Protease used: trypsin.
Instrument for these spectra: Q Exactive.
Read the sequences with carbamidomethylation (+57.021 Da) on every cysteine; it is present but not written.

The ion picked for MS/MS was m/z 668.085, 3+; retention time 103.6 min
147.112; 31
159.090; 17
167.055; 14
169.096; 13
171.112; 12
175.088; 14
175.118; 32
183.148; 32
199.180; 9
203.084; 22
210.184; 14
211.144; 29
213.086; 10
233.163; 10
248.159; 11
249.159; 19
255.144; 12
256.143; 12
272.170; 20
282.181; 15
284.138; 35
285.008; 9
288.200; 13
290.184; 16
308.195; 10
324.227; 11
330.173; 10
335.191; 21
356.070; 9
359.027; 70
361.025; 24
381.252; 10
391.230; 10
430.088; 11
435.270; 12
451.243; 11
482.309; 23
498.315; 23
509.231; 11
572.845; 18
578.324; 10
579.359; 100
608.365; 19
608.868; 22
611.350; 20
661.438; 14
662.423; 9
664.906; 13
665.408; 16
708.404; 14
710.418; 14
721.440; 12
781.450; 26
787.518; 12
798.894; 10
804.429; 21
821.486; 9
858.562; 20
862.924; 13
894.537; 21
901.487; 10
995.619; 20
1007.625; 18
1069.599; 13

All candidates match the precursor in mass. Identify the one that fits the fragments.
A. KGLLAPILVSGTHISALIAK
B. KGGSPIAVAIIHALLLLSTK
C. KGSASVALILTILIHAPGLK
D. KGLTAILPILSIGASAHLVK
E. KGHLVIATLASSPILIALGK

Pick B, KGGSPIAVAIIHALLLLSTK. A count of matched b and y ions gives 1 for A, 18 for B, 1 for C, 1 for D and 1 for E.

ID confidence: very strong
Peak assignments: {"147.112": "y1", "248.159": "y2", "335.191": "y3", "787.518": "y7", "858.562": "y8", "995.619": "y9", "498.315": "y9^2", "330.173": "b4", "611.350": "b7", "710.418": "b8", "781.450": "b9", "391.230": "b9^2", "894.537": "b10", "1007.625": "b11", "572.845": "b12^2", "608.365": "b13^2", "664.906": "b14^2", "721.440": "b15^2", "169.096": "b2-NH3", "282.181": "int(PIA)", "435.270": "int(AIIH)", "608.868": "b13^2 13C", "665.408": "b14^2 13C"}